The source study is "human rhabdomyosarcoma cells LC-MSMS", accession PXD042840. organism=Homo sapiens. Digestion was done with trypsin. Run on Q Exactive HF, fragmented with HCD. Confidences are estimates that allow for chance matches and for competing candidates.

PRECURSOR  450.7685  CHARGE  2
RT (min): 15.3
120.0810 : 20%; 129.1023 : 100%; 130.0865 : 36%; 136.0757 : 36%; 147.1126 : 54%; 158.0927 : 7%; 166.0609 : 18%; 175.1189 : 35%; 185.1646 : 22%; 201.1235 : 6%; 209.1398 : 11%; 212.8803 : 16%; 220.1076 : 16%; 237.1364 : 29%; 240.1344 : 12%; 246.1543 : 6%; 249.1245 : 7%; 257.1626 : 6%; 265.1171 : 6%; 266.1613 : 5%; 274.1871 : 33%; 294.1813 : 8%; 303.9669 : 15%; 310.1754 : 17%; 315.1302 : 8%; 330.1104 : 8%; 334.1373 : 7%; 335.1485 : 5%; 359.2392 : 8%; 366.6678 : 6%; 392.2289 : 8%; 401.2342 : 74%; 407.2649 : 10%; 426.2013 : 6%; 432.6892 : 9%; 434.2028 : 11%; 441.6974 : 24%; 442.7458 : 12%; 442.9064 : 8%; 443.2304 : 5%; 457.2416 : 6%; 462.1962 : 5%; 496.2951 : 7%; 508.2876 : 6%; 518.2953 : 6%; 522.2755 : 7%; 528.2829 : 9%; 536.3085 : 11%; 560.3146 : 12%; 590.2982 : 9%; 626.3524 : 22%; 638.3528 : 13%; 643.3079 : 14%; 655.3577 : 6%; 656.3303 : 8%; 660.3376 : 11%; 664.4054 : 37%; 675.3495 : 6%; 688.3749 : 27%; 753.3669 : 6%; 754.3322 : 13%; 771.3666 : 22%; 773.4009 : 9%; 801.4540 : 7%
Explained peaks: y1 at 147.1126 | y2 at 294.1813 | y3 at 407.2649 | y4 at 536.3085 | y5 at 664.4054 | y6 at 801.4540 | y6^2 at 401.2342 | b2 at 237.1364 | y1-H2O at 129.1023 | y1-NH3 at 130.0865 | y4-H2O at 518.2953 | y6-H2O^2 at 392.2289 | a2 at 209.1398 | int HKEL at 508.2876 | Imm-F at 120.0810
Peptide matches:
* VHKELFK	0.99
Mods: none | Chemical formula: C43H69N11O10 | Calculated monoisotopic mass: 899.5229 Da | Bond coverage: 6 of 6 | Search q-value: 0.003 | Taxon: Homo sapiens | Order not fixed by the main ion series: none